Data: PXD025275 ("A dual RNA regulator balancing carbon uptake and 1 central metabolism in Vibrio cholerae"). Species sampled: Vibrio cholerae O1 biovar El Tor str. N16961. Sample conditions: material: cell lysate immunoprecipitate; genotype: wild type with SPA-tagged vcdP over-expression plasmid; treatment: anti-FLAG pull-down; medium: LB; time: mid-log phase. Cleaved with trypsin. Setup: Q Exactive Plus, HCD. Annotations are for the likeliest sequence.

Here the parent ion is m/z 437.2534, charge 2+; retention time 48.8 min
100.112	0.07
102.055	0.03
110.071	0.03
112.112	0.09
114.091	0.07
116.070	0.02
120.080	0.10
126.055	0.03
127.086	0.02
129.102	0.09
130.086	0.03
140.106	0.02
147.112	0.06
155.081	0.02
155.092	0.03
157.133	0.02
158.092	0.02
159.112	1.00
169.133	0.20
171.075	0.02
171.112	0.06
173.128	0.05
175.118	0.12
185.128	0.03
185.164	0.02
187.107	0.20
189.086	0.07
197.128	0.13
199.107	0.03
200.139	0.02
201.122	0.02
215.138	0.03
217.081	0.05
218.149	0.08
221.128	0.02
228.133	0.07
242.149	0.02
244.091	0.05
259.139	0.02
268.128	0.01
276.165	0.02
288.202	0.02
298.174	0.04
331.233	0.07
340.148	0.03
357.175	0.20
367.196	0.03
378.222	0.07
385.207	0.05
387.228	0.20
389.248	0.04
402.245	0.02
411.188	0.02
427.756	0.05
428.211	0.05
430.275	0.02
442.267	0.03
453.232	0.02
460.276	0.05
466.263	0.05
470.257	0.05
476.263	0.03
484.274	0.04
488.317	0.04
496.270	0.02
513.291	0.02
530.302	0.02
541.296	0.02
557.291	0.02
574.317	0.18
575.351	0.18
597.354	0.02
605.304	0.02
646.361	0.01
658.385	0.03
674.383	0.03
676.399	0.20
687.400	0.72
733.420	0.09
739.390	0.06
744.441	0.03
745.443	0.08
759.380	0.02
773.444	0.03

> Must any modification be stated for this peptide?
Nope.

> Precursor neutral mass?
The expression (m/z − 1.00728) × 2 evaluates to 872.492 Da.

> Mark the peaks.
102.06  imm. E
129.10  y1-H2O
130.09  y1-NH3
147.11  y1
157.13  internal LA-CO
159.11  a2
185.13  internal LA
187.11  b2
200.14  y2-H2O
201.12  y2-NH3
218.15  y2
228.13  internal LN
244.09  internal NE
331.23  y3
357.18  internal LNE
428.21  internal NELA
442.27  y4-H2O
460.28  y4
470.26  internal LNEL
557.29  y5-NH3
574.32  y5
687.40  y6

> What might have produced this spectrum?
1. SVLNELAK (very high, 99%)

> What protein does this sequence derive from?
Chaperone protein ClpB (clpB, Q9KU18), residues 261 to 268.